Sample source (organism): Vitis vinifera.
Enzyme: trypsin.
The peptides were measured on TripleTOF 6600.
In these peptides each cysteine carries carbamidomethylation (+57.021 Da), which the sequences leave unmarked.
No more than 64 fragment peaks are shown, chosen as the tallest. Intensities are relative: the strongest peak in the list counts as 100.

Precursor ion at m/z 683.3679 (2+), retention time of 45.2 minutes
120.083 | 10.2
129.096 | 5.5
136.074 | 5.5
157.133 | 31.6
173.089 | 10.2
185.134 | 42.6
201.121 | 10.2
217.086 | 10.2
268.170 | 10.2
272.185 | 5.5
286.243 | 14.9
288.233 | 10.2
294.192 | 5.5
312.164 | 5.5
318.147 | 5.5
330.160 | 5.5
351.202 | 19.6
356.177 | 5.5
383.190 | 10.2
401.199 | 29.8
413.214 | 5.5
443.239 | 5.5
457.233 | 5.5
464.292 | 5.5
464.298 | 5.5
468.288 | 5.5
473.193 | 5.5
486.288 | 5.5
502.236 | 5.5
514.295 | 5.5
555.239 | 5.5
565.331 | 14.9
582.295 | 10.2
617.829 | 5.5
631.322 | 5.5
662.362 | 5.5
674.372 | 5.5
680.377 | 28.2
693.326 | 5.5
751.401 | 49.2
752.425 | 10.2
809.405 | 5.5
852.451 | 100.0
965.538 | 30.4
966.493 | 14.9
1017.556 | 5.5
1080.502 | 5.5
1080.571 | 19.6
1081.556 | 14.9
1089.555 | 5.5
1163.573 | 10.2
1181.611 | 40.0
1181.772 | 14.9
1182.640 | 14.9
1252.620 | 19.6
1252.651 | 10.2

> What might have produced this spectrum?
LATDITADTLGFK (prob. 0.99)

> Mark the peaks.
120.083,Imm-F
157.133,a2
185.134,b2
217.086,int TD
268.170,b3-H2O
294.192,y2
351.202,y3
383.190,b4-H2O
401.199,b4
464.292,y4
486.288,a5
514.295,b5
565.331,y5
582.295,y11-H2O^2
617.829,y12-H2O^2
662.362,y6-H2O
674.372,precursor-H2O^2
680.377,y6
751.401,y7
852.451,y8
965.538,y9
1080.571,y10
1081.556,y10 13C
1163.573,y11-H2O
1181.611,y11
1252.651,y12

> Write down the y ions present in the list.
y2, y3, y4, y5, y6, y7, y8, y9, y10, y11 and y12.

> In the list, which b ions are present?
b2, b4 and b5.